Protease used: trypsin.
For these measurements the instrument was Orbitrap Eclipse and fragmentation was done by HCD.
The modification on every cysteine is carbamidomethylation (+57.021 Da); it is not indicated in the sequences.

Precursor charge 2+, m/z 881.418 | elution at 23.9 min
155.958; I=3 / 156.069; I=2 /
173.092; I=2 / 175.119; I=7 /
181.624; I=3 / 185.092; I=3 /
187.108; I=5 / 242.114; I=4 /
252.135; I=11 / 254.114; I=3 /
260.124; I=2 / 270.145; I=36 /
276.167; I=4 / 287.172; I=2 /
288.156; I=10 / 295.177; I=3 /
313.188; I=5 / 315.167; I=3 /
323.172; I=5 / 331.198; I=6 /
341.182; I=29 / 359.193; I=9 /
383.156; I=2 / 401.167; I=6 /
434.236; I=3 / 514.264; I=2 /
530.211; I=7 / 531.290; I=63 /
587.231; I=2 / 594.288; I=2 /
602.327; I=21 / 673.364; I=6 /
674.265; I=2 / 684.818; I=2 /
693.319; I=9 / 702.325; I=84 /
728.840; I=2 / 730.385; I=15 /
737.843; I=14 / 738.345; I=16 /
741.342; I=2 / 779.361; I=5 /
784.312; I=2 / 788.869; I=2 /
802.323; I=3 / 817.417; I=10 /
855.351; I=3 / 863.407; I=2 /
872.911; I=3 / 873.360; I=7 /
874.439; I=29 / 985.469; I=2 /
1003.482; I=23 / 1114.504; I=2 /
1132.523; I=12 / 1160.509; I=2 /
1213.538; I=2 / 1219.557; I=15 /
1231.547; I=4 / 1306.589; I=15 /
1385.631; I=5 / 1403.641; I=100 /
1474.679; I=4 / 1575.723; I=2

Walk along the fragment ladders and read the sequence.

In neutral form, the 2+ precursor at m/z 881.418 has a mass of 1760.821 Da.

y ladder from the C-terminus, baseline water + proton = 19.018:
y1 175.119: +156.101 = R
y2 276.167: +101.048 = T
y4 434.236: +158.069 = a gap that could be A + S, or G + T
y5 531.290: +97.054 = P
y6 602.327: +71.037 = A
y7 673.364: +71.037 = A
y8 730.385: +57.021 = G
y9 817.417: +87.032 = S
y10 874.439: +57.022 = G
y11 1003.482: +129.043 = E
y12 1132.523: +129.041 = E
y13 1219.557: +87.034 = S
y14 1306.589: +87.032 = S
y15 1403.641: +97.052 = P
y16 1474.679: +71.038 = A
y17 1575.723: +101.044 = T
From the final y ion to the full peptide (MH+): 186.11 = a gap that could be S + V

The b series goes from the N-terminus, and its starting value is a proton (1.007):
b2 187.108: +186.101 = a gap that could be S + V
b3 288.156: +101.048 = T
b4 359.193: +71.037 = A
b? 1160.509: +801.316 = an open gap
b? 1231.547: +71.038 = A
b? 1385.631: +154.084 = a gap that could be G + P
Spacing between the final b ion and MH+ minus water: 358.19 = an open gap

Joining the ladders at b 1385.631 and y 434.236: 57.03 = G
Joining the ladders at b 1385.631 and y 276.167: 101.04 = T

These steps get as far as {186.101}TAPSSEEGSGAAPGTTR, leaving the gaps open.

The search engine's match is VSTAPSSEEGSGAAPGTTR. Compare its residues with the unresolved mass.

Gap 186.101 -> VS (186.100)
Peptide mass: 1760.818 Da (calculated).

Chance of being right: 0.99
Ion assignments: 173.092 (internal-TA), 175.119 (y1), 185.092 (internal-PS), 187.108 (b2), 242.114 (internal-STA-H2O), 260.124 (internal-STA), 270.145 (b3-H2O), 276.167 (y2), 288.156 (b3), 331.198 (a4), 341.182 (b4-H2O), 359.193 (b4), 401.167 (internal-PSSE), 434.236 (y4), 514.264 (y5-NH3), 530.211 (internal-PSSEE), 531.290 (y5), 587.231 (internal-PSSEEG), 602.327 (y6), 673.364 (y7), 693.319 (y15-H2O++), 702.325 (y15++), 728.840 (y16-H2O++), 730.385 (y8), 737.843 (y16++), 738.345 (y16++ isotope), 741.342 (b8-H2O), 779.361 (y17-H2O++), 817.417 (y9), 872.911 (precursor-NH3++), 874.439 (y10), 985.469 (y11-H2O), 1003.482 (y11), 1114.504 (y12-H2O), 1132.523 (y12), 1160.509 (b13), 1213.538 (b14-H2O), 1219.557 (y13), 1231.547 (b14), 1306.589 (y14), 1385.631 (b16), 1403.641 (y15), 1474.679 (y16), 1575.723 (y17)